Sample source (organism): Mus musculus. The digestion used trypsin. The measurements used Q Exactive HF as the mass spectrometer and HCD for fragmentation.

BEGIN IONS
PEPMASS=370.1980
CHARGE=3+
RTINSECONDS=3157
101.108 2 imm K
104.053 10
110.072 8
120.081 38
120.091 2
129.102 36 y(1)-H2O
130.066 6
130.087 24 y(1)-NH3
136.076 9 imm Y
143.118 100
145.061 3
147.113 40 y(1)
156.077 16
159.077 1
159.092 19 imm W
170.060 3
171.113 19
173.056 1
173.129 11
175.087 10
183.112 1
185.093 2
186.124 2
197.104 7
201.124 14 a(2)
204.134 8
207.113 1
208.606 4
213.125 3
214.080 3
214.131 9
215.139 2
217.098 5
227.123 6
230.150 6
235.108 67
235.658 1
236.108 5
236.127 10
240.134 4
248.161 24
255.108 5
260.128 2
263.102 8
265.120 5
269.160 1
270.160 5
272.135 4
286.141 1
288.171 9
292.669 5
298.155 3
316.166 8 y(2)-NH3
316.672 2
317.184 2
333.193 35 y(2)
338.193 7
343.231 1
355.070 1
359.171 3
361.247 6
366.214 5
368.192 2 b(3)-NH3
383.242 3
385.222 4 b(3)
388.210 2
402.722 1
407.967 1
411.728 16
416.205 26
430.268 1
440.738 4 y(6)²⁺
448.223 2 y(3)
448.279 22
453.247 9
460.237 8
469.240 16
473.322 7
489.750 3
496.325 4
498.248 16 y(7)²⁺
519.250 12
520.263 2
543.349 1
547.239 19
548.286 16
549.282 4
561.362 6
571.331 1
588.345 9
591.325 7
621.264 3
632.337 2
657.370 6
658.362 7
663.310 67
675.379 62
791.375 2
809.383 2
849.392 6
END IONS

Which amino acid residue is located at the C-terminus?
K = lysine.

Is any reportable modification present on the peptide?
The answer is no.

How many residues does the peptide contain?
The peptide is 8 residues long.

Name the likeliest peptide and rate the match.
IDRLYDWK
Match confidence: probable, 95%
Probable co-eluting peptide: GLDFSDRIGK (3+), giving b(2) 171.113, y(2) 204.134, b(3) 286.141, y(4) 473.322, y(5) 588.345, y(6) 675.379, b(7) 791.375